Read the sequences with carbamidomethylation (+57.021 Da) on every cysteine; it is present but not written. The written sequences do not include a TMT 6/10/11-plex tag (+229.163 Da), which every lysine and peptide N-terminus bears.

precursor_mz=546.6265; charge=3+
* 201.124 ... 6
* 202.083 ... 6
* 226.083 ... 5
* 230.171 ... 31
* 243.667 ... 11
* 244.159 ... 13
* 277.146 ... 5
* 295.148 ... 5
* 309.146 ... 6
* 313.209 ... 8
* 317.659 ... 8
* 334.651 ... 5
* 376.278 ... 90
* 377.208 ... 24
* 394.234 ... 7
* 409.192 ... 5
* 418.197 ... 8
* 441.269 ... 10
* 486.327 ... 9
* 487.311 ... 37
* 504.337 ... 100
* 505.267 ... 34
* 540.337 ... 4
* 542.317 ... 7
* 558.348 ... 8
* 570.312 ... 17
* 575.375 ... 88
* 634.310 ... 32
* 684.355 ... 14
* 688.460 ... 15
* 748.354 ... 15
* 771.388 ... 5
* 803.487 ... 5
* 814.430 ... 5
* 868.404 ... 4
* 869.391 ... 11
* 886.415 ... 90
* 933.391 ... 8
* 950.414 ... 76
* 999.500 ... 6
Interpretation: M[+15.9949]QENSDLAQK - 99%
PTMs: oxidation on M1; Calculated monoisotopic mass: 1636.8496 Da; Mass error: +4.9 ppm; Share of listed intensity explained: 87%; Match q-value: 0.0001; Protein match: Transcriptional regulator (Dhaf_3585, B8FQR5); Location: 1-10; Organism: Desulfitobacterium hafniense; Observed mass: 1636.858 Da; Order taken from the database: none
Explained peaks: 202.083 -> internal NS, 230.171 -> tag ion, 244.159 -> y2-NH3(2+), 376.278 -> y1, 377.208 -> b1, 441.269 -> b2-CH4SO, 486.327 -> y2-H2O, 487.311 -> y2-NH3, 504.337 -> y2, 505.267 -> b2, 558.348 -> y3-NH3, 570.312 -> b3-CH4SO, 575.375 -> y3, 634.310 -> b3, 684.355 -> b4-CH4SO, 688.460 -> y4, 748.354 -> b4, 771.388 -> b5-CH4SO, 803.487 -> y5, 886.415 -> b6-CH4SO, 933.391 -> b6-NH3, 950.414 -> b6, 999.500 -> b7-CH4SO

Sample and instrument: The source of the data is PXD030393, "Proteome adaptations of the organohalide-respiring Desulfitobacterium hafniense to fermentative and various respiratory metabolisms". Material from Desulfitobacterium hafniense DCB-2 was analysed. Experimental condition: strain: DCB-2; material: cells; extract: OFF-Gel peptide fraction; fraction: 01. The proteins were cleaved with trypsin. Recorded with HCD fragmentation (instrument: Orbitrap Fusion Lumos).